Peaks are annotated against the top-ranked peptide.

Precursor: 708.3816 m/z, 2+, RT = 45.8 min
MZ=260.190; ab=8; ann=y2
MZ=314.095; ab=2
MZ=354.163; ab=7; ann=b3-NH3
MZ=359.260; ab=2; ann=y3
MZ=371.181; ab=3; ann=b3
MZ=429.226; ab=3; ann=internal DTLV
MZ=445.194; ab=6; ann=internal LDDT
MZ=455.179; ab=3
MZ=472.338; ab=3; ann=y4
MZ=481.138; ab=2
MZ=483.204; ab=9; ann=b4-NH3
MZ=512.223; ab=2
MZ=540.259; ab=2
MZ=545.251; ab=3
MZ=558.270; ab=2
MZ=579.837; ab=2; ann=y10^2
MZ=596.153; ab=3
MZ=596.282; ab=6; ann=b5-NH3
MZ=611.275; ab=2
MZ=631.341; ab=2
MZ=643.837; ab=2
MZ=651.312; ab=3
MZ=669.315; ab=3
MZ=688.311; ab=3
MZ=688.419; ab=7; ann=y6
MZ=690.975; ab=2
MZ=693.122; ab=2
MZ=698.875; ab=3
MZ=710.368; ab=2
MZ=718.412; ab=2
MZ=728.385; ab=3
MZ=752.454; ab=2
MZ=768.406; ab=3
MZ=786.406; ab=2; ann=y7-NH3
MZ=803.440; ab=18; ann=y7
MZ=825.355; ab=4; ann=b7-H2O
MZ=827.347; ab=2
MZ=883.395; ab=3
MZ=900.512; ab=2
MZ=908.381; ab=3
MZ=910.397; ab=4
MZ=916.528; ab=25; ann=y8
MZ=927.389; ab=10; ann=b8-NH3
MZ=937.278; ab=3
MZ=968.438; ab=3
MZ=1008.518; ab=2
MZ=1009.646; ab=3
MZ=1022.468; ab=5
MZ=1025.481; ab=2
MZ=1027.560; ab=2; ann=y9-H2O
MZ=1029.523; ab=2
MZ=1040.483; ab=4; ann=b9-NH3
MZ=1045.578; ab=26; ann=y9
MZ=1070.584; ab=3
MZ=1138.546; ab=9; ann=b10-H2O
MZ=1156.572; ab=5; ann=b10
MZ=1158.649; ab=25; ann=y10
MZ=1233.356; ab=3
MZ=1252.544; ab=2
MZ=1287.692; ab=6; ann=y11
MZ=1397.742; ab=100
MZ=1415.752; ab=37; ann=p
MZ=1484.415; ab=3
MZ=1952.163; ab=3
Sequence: QEIELDDTLVKI (99%)
Formula: C62H106N14O23; Calculated monoisotopic mass: 1414.7555 Da; Precursor error: -4.9 ppm; Matched intensity: 53%; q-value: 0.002; Protein: Zinc finger SWIM domain-containing protein 6 (ZSWIM6, Q9HCJ5); Residues: 727-738; Protein's organism: Homo sapiens; Neutral mass: 1414.749 Da

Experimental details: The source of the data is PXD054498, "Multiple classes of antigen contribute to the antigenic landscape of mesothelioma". The sample comes from Homo sapiens. Conditions of this sample: material: pleural effusion cells; clinical group: epithelioid malignant pleural mesothelioma; extract: HLA class I peptides (W6/32 immunoprecipitation). Undigested sample; no protease applied. Spectra were acquired on Bruker Daltonics timsTOF series.